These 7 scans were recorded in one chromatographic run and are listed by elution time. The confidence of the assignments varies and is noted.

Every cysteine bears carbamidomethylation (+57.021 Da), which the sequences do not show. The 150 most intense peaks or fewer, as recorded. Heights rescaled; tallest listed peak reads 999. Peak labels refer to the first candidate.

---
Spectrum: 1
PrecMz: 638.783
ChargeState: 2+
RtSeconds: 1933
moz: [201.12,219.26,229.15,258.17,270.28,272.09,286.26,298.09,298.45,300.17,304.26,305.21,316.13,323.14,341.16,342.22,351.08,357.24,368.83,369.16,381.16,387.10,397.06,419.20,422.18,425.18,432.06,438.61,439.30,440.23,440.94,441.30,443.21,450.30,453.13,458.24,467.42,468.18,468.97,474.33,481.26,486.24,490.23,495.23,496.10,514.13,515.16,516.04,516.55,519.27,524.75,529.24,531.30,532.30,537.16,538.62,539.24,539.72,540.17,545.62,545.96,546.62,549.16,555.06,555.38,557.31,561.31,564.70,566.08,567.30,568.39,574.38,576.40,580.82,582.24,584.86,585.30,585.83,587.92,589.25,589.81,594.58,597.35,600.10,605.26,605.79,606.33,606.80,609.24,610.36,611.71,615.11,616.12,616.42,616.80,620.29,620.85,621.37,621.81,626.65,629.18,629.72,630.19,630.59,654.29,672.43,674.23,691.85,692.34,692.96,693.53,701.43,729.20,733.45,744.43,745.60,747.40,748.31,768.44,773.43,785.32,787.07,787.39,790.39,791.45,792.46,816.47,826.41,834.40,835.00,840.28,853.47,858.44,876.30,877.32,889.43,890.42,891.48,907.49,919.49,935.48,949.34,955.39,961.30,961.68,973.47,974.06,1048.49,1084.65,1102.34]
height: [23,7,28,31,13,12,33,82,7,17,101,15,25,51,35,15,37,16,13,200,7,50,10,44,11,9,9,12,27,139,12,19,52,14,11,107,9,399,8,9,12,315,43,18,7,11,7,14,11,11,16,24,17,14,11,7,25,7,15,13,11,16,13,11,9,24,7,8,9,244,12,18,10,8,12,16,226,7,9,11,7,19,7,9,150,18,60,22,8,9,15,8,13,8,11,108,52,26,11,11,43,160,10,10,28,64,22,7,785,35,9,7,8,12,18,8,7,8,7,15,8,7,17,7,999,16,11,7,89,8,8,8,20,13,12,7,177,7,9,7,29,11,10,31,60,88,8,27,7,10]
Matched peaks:
  286.26 y2-H2O
  298.09 b3-H2O
  304.26 y2
  316.13 b3
  369.16 b4-H2O
  387.10 b4
  419.20 y3
  458.24 a5
  468.18 b5-H2O
  486.24 b5
  490.23 y4
  557.31 a6
  567.30 b6-H2O
  568.39 b6-H2O iso1
  585.30 b6
  605.26 y5
  629.72 p-H2O 2+
  654.29 b7-H2O
  672.43 b7
  674.23 y6-H2O
  692.34 y6
  791.45 y7
  792.46 y7 iso1
  858.44 b9
  890.42 y8
  891.48 y8 iso1
  973.47 b10
Candidates, best first:
- EGEAVVSDADER (prob. 99%)
Intensity explained: 67%
Cleavages seen: 8 of 11
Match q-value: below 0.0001
Source protein: (S)-ureidoglycine aminohydrolase cupin domain-containing protein (AB1Y20_018949, A0AB34JTL8)
Position in protein: 81-92
Taxon: Prymnesium parvum

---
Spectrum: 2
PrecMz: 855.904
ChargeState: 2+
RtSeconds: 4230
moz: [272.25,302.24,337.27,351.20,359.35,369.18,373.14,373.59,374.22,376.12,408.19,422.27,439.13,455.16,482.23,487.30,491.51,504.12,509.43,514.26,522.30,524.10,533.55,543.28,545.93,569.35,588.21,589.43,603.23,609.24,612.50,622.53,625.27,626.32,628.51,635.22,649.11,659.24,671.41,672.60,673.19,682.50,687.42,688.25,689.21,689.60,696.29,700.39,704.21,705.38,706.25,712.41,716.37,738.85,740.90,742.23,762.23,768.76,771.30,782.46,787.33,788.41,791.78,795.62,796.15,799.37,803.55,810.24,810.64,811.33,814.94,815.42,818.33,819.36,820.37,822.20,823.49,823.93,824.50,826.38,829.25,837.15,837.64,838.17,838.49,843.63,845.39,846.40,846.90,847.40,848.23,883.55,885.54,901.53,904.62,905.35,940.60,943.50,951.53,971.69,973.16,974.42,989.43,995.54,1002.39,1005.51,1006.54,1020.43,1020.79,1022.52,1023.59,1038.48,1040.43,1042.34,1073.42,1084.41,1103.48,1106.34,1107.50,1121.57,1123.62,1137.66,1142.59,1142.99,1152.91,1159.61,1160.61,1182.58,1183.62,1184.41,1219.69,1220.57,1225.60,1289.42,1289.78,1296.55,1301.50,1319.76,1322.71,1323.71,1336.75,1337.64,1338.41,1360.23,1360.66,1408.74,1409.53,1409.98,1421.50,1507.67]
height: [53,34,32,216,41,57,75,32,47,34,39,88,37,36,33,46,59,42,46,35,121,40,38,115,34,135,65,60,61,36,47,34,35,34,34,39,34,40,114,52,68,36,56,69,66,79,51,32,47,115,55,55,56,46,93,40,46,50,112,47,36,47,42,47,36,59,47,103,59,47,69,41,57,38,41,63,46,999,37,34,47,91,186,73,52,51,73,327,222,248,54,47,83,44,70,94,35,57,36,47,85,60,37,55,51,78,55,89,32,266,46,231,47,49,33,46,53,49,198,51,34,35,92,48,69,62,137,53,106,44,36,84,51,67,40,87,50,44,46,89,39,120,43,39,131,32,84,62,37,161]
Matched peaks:
  302.24 b3
  351.20 y3
  422.27 y4
  569.35 y5
  705.38 y13 2+
  716.37 y6
  787.33 y7
  846.90 p-H2O 2+
  995.54 b10
  1020.43 y9-H2O
  1038.48 y9
  1142.59 b11
  1322.71 y12
  1360.66 b13
  1409.53 y13
  1507.67 b14
Candidates, best first:
- LGMSGQVHNAM[+15.9949]FAFGK (prob. 65%)
- LGM[+15.9949]SGQVHNAMFAFGK (prob. 35%)
These differ only in where the modification sits.
Source protein: GS catalytic domain-containing protein (AB1Y20_014018, A0AB34II45)
Position in protein: 102-117
Taxon: Prymnesium parvum

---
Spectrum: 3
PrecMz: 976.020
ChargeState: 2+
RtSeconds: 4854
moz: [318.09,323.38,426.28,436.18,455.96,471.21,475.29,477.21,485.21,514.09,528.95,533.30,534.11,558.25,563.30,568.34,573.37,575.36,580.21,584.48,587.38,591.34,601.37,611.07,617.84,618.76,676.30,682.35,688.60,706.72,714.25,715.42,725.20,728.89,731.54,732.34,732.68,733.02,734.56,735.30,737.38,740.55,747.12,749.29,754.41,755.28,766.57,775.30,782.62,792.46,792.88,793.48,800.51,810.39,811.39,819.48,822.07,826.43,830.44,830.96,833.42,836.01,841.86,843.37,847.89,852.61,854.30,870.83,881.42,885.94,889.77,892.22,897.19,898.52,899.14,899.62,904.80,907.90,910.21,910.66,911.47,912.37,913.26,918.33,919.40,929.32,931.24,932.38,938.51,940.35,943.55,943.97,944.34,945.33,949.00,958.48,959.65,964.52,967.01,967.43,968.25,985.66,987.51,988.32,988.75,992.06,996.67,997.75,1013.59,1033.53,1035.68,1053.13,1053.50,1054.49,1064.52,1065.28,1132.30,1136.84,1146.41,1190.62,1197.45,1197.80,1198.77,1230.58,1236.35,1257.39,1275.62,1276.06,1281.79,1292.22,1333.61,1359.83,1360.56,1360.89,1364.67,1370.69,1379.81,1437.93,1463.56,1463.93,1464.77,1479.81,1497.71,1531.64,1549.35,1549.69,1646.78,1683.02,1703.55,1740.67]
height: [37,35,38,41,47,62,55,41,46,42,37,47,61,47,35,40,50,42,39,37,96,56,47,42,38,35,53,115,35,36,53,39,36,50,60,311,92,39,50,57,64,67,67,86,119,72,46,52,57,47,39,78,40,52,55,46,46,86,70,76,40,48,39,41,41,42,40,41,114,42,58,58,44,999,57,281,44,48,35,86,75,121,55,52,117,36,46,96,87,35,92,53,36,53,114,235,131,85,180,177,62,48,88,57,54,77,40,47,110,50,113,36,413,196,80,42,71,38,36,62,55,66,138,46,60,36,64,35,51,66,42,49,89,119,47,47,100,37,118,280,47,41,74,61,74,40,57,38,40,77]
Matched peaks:
  426.28 a5
  573.37 b6-H2O
  587.38 y5
  591.34 b6
  749.29 y13 2+
  754.41 b7
  755.28 b7 iso1
  881.42 y8-NH3
  898.52 y8
  919.40 y17 2+
  938.51 b9
  967.01 p-H2O 2+
  1013.59 y9
  1035.68 b10-H2O
  1053.50 b10
  1054.49 b10 iso1
  1360.89 y12
  1364.67 b13
  1479.81 y13-H2O
  1497.71 y13
Candidates, best first:
- LPGSVHYALDPLTGQQVR (prob. 99%)
Intensity explained: 27%
Cleavages seen: 7 of 17
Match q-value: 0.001
Source protein: SURP motif domain-containing protein (AB1Y20_019295, A0AB34JRE1)
Position in protein: 349-366
Taxon: Prymnesium parvum

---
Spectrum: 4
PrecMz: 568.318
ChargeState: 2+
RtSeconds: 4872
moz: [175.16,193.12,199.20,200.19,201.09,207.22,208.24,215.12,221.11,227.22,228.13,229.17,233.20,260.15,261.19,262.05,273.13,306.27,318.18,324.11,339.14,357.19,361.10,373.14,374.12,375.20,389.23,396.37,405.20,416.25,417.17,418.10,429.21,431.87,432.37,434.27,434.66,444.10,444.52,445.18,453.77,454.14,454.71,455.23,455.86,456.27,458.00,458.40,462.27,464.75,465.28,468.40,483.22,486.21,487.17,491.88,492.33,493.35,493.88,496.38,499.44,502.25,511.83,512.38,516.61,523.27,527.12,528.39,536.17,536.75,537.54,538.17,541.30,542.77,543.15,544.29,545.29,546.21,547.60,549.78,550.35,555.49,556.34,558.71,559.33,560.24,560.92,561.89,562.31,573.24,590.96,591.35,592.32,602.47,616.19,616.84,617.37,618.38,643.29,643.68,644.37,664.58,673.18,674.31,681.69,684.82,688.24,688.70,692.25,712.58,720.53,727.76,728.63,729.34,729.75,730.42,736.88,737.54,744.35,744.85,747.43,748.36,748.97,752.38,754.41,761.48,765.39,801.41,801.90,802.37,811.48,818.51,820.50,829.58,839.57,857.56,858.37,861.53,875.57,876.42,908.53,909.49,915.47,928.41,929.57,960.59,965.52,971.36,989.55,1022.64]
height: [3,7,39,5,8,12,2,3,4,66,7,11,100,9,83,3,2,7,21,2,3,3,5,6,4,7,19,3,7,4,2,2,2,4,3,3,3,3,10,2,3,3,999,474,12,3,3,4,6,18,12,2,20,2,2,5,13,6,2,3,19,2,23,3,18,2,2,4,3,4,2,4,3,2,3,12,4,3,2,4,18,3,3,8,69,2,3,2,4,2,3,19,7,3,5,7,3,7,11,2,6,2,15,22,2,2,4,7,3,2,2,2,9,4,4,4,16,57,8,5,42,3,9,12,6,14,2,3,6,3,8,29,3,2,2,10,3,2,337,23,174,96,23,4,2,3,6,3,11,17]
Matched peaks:
  233.20 a2
  261.19 b2
  318.18 b3
  511.83 y10 2+
  559.33 p-H2O 2+
  674.31 b7-H2O
  818.51 y8
  875.57 y9
  876.42 b9
Candidates, best first:
- LFGGSTEALLK (prob. 99%)
Intensity explained: 21%
Cleavages seen: 4 of 10
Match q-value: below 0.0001
Source protein: Dienelactone hydrolase domain-containing protein (AB1Y20_001983, A0AB34J7K9)
Position in protein: 168-178
Taxon: Prymnesium parvum

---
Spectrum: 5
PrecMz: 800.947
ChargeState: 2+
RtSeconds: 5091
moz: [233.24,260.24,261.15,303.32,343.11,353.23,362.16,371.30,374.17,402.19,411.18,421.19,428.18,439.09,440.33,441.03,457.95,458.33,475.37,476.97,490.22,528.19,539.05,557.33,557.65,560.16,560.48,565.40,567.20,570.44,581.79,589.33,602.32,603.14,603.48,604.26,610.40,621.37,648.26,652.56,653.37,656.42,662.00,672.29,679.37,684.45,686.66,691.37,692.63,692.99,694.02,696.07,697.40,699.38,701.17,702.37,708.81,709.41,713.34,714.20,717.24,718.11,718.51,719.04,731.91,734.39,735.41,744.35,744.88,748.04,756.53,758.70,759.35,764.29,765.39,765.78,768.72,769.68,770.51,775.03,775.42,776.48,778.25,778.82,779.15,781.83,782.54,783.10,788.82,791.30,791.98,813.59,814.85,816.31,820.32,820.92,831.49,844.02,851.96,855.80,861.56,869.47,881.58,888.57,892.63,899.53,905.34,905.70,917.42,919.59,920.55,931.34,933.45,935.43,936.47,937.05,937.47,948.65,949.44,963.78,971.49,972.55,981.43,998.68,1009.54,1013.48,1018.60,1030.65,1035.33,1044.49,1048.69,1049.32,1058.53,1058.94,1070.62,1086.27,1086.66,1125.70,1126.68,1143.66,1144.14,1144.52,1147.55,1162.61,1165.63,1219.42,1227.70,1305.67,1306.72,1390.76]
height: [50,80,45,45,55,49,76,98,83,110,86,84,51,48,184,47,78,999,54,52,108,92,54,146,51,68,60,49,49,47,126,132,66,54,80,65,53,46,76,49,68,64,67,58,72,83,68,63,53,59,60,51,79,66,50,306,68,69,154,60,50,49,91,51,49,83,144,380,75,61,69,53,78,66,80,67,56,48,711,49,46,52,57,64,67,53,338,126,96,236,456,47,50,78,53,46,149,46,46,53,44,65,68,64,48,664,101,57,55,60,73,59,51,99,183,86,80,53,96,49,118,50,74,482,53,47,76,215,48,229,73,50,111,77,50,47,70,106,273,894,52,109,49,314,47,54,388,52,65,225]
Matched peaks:
  260.24 y2
  374.17 b3
  440.33 y4-H2O
  458.33 y4
  557.33 y5
  603.48 b5
  656.42 y6
  684.45 b6-H2O
  702.37 b6
  713.34 y7
  714.20 y7 iso1
  735.41 y14-H2O 2+
  744.35 y14 2+
  770.51 y8
  791.98 p-H2O 2+
  831.49 b7
  881.58 y9-H2O
  899.53 y9
  998.68 y10
  1044.49 b10
  1125.70 b11-H2O
  1126.68 y11
  1143.66 b11
  1227.70 y12
  1390.76 y13
Candidates, best first:
- IPYTQVEGGVVPTLK (prob. 99%)
Intensity explained: 45%
Cleavages seen: 12 of 14
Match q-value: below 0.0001
Source protein: Opine dehydrogenase domain-containing protein (AB1Y20_015147, A0AB34K0I1)
Position in protein: 304-318
Taxon: Prymnesium parvum

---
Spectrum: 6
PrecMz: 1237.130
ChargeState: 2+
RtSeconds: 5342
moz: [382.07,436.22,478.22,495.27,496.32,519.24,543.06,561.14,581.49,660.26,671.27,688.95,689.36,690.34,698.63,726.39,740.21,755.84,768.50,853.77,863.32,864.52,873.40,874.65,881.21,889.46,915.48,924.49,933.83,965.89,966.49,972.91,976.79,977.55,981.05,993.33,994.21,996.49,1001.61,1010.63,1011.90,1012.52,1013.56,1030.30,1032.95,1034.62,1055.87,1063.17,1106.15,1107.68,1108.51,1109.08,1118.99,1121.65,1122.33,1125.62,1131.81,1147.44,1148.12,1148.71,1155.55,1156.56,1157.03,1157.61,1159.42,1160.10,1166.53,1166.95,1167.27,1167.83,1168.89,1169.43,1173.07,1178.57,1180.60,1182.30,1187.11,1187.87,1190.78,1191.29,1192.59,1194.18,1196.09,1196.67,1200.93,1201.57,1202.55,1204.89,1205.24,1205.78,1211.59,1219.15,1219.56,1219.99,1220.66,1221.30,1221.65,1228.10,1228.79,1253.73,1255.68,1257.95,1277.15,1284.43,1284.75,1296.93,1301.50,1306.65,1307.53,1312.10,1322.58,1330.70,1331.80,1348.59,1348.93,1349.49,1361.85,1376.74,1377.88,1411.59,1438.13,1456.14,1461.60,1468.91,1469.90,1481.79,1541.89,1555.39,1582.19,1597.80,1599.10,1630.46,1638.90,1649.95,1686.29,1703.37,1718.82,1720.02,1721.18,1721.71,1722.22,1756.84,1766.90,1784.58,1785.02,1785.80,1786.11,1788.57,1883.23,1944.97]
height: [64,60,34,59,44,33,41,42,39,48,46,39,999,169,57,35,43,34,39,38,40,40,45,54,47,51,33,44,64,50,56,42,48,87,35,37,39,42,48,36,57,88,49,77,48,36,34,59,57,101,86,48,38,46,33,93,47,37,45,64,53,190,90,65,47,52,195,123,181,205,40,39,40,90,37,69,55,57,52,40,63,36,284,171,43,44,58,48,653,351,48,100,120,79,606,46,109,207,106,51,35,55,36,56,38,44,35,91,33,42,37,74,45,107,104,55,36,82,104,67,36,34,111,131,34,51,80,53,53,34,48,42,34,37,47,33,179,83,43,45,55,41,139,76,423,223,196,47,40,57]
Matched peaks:
  436.22 y3
  495.27 b5-H2O
  689.36 y6
  690.34 y6 iso1
  889.46 y8
  1012.52 b10
  1013.56 b10 iso1
  1107.68 b11-H2O
  1108.51 b11-H2O iso1
  1125.62 b11
  1202.55 y11-H2O
  1220.66 y11
  1228.10 p-H2O 2+
  1253.73 b12
  1330.70 y12-H2O
  1348.59 y12
  1461.60 y13
  1718.82 y16
  1766.90 b17-H2O
  1785.02 b17
Candidates, best first:
- ENGVLLEGSLLKPSM[+15.9949]TVPGVECK (prob. 90%)
Intensity explained: 29%
Cleavages seen: 7 of 22
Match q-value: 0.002
Source protein: Fructose-bisphosphate aldolase (AB1Y20_009812, A0AB34K5M0)
Position in protein: 252-274
Taxon: Prymnesium parvum

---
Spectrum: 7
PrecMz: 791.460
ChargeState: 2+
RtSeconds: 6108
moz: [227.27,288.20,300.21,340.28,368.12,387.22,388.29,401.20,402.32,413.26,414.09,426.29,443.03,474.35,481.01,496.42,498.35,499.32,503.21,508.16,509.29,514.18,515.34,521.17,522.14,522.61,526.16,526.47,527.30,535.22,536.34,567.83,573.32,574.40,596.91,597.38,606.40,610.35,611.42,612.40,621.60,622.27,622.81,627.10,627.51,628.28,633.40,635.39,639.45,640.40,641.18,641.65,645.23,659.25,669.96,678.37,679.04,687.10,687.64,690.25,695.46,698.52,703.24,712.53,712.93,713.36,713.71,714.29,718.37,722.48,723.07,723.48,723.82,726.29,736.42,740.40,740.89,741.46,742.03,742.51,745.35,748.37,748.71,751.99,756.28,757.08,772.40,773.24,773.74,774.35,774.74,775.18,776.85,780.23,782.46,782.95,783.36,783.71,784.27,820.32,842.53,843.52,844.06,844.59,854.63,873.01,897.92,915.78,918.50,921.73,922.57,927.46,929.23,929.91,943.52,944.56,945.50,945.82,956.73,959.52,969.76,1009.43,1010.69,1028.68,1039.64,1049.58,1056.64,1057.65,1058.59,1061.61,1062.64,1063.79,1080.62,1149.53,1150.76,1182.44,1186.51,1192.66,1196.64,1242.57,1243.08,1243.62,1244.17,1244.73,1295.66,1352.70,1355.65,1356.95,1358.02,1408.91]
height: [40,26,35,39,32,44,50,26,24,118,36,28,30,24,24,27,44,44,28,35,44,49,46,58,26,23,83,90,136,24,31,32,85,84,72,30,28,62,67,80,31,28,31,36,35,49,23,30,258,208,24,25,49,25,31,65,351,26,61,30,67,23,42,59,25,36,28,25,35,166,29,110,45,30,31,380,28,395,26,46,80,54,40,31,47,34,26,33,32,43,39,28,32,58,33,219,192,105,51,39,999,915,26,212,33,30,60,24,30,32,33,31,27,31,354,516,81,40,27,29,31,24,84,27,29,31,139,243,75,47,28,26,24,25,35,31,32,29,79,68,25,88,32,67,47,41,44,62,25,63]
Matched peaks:
  227.27 b2
  288.20 y2
  340.28 b3
  387.22 y3
  499.32 y4-NH3
  526.47 b5
  573.32 y5
  611.42 a6
  639.45 b6
  722.48 b7-H2O
  740.40 b7
  745.35 y7
  783.36 p-NH3 2+
  842.53 y8
  943.52 y9
  1039.64 y10-NH3
  1056.64 y10
Candidates, best first:
- LILGELTPTAGEVLR (prob. 99%)
Intensity explained: 27%
Cleavages seen: 9 of 14
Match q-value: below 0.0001
Source protein: ABC transporter domain-containing protein (AB1Y20_004829, A0AB34IZ93)
Position in protein: 542-556
Taxon: Prymnesium parvum

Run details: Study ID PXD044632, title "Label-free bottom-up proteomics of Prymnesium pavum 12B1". The sample under study is from Prymnesium parvum. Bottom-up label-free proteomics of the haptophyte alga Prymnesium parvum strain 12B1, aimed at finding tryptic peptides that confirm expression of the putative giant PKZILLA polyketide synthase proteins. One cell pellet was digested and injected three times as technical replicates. Sample details: strain: 12B1; material: lyophilized cell pellet; extract: tryptic peptides (urea/SDS lysate). Proteolysis was carried out with trypsin. Which instrument and fragmentation? Orbitrap Fusion and CID. Fragment m/z values are accurate only to about 0.5.